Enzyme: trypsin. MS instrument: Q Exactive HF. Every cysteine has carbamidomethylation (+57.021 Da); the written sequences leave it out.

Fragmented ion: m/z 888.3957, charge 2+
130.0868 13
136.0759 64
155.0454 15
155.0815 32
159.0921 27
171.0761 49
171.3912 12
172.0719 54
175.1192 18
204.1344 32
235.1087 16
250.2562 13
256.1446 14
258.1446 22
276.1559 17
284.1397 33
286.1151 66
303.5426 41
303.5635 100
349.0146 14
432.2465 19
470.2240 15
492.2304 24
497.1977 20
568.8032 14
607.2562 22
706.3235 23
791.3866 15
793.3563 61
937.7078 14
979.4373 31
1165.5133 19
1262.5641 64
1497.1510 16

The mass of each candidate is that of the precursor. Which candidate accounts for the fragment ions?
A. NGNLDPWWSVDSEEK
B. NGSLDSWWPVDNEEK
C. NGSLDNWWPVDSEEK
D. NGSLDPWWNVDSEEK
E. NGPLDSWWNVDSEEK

A. b and y ions matched to peaks: 10 for A, 2 for B, 5 for C, 5 for D and 5 for E.

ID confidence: confident, 99%
Annotation: y1-NH3 (130.0868), b2-NH3 (155.0454), immonium W (159.0921), b2 (172.0719), PW-CO internal (256.1446), y2-H2O (258.1446), y2 (276.1559), PW internal (284.1397), b3 (286.1151), y4 (492.2304), b5-NH3 (497.1977), y5 (607.2562), y6 (706.3235), y7 (793.3563), y8 (979.4373), y9 (1165.5133), y10 (1262.5641)